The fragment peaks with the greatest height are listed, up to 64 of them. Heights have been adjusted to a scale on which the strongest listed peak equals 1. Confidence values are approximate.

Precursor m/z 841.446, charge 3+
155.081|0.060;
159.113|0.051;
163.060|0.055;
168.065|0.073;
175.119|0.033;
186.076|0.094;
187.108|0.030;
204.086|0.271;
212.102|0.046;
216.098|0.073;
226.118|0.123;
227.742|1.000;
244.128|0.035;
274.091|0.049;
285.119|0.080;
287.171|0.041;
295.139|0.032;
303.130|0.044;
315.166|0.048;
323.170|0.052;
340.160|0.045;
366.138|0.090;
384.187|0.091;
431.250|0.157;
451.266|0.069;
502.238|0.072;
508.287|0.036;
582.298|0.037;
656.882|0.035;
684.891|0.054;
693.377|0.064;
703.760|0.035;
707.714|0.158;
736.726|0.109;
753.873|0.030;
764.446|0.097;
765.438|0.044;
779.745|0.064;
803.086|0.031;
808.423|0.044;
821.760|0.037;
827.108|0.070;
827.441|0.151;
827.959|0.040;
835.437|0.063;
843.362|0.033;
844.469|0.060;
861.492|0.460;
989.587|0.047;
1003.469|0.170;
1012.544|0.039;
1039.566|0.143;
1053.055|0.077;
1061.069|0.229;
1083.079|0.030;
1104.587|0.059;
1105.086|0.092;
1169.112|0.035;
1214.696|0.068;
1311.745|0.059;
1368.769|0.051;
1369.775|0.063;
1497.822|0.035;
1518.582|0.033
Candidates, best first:
* VSGASPGGQQRQ[Deamidated]GPPQKPPGPAGPIR | tentative
* VSGASPGGQQR[Deamidated]QGPPQKPPGPAGPIR | tentative
* VSGASPGGQQ[Deamidated]RQGPPQKPPGPAGPIR | doubtful
* VSGASPGGQ[Deamidated]QRQGPPQKPPGPAGPIR | doubtful
Observed mass: 2521.316 Da
Peak assignments for the leading candidate: a2 at 159.113 | y1 at 175.119 | b2 at 187.108 | internal PGG at 212.102 | internal SGA at 216.098 | b3-H2O at 226.118 | b3 at 244.128 | a4 at 287.171 | internal SGAS at 303.130 | b4 at 315.166 | internal PPQ at 323.170 | internal PGGQ at 340.160 | b5-H2O at 384.187 | y9(2+) at 431.250 | internal PPQK at 451.266 | y14(2+) at 684.891 | y8 at 764.446 | y25(3+) at 808.423 | p-H2O(3+) at 835.437 | y9-NH3 at 844.469 | y9 at 861.492 | y10 at 989.587 | y20(2+) at 1012.544 | y21(2+) at 1061.069 | y22(2+) at 1104.587 | y22(2+) 13C at 1105.086 | y12 at 1214.696 | y13 at 1311.745 | y14 at 1368.769 | y14 13C at 1369.775 | y15 at 1497.822

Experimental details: The protein sample was treated with trypsin for digestion. Fragmentation used: HCD.